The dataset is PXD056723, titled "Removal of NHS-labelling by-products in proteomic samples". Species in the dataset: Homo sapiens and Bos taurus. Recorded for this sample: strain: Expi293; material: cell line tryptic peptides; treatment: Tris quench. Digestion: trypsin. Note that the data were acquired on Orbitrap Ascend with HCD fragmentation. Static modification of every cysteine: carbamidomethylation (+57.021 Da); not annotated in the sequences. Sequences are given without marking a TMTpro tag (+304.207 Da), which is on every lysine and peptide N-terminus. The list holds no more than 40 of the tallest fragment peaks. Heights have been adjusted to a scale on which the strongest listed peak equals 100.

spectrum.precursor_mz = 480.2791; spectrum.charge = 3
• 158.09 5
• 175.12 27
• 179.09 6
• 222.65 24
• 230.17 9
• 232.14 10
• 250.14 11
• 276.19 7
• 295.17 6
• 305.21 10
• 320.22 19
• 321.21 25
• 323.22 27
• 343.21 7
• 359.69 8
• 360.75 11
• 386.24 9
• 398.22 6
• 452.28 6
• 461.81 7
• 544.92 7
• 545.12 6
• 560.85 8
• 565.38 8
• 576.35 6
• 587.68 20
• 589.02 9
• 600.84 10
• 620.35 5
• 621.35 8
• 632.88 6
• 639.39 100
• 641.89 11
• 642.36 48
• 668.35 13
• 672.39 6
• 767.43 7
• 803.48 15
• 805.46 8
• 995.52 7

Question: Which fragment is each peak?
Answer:
  175.12 y1 +R
  222.65 y3++ +LR
  386.24 y6++ +VLD
  668.35 b3 +YAE
  767.43 b4 +V
  995.52 b6 +LD
  632.88 b8++ +LR
  158.09 y1-NH3
  305.21 intact tag

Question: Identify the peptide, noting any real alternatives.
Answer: YAEVLDLRR
Probability correct: 0.98
Other candidates: none

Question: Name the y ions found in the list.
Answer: y1, y3 and y6.

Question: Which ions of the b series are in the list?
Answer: b3, b4, b6 and b8.

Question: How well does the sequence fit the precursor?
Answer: With a calculated m/z of 480.2828, the error comes to -7.6 ppm.